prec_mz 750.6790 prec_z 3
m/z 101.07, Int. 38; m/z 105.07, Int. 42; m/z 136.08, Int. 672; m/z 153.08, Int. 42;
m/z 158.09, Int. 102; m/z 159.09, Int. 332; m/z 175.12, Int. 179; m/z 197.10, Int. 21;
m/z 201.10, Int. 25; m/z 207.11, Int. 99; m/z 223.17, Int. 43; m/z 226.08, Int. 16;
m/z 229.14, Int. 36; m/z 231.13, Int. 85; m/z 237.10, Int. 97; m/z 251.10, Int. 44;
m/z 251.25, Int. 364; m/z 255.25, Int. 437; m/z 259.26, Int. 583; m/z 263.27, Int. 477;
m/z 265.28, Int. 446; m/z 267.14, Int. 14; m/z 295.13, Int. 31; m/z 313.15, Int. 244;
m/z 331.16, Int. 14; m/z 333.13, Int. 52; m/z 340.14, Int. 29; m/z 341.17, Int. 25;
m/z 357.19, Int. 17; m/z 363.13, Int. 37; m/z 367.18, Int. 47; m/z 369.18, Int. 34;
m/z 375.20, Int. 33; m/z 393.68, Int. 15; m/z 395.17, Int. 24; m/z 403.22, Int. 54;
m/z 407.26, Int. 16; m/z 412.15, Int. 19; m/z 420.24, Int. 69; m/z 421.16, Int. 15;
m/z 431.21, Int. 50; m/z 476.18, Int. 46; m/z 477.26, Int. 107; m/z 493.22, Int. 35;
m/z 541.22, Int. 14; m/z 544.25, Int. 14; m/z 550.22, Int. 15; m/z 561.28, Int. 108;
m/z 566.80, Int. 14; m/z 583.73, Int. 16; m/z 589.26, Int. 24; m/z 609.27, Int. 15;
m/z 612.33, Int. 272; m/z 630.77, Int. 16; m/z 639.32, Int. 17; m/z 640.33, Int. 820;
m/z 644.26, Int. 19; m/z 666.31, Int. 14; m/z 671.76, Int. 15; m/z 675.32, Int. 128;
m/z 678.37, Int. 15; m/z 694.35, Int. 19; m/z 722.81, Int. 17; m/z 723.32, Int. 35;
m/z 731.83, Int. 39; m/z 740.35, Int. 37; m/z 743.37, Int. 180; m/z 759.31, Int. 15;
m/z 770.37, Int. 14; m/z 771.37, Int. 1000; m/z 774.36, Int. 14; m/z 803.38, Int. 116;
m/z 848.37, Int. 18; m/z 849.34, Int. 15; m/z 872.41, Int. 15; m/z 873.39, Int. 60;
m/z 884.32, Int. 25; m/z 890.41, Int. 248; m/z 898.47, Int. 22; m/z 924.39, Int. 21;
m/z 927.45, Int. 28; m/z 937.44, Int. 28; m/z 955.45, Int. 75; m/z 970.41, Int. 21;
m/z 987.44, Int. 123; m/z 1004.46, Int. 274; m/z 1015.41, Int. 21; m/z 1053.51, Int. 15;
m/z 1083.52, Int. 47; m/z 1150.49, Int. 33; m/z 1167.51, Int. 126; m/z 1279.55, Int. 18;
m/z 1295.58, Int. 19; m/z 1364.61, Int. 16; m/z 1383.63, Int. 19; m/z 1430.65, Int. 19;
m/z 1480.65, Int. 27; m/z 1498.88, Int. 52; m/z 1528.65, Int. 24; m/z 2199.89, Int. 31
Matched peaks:
mz,ion
101.07,immonium Q
136.08,immonium Y
158.09,y1-NH3
159.09,immonium W
175.12,y1
313.15,int PSQ
357.19,y3-H2O
375.20,y3
393.68,y6-NH3++
420.24,b1
477.26,b2
544.25,y4-NH3
561.28,y4
612.33,a3
640.33,b3
675.32,y5
731.83,y12-NH3++
743.37,a4
771.37,b4
803.38,y6
872.41,y7-H2O
873.39,y7-NH3
890.41,y7
927.45,a6
937.44,b6-H2O
955.45,b6
987.44,y8-NH3
1004.46,y8
1083.52,b7
1150.49,y9-NH3
1167.51,y9
1295.58,y10
1364.61,y11-H2O
1430.65,b10-NH3
Candidates:
1. [TMTpro]-DGYMPSQYNSQNWEAR 0.99
Mods: a TMTpro tag on the N-terminus | Elemental formula: C91[13C]7H141N25[15N]2O32S | Error: +0.9 ppm | Share of listed intensity explained: 58% | Bonds covered: 13 of 15 | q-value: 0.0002 | From protein: Glutathione synthetase (Gss, G3HAP7) | Protein positions: 268-283 | Species: Cricetulus griseus | Residues whose order the peaks leave open: P5-S6, E14-A15

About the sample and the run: Organism of origin: Cricetulus griseus. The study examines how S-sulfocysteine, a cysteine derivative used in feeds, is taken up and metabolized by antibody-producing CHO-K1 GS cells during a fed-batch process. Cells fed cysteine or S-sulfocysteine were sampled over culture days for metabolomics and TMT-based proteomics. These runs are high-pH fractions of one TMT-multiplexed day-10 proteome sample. The sample: run type: fraction series; strain: CHO-K1 GS; material: cells; extract: tryptic peptides, high pH reversed-phase fraction; fraction: fraction 2. Digestion of the proteins employed trypsin. Measured on timsTOF Pro.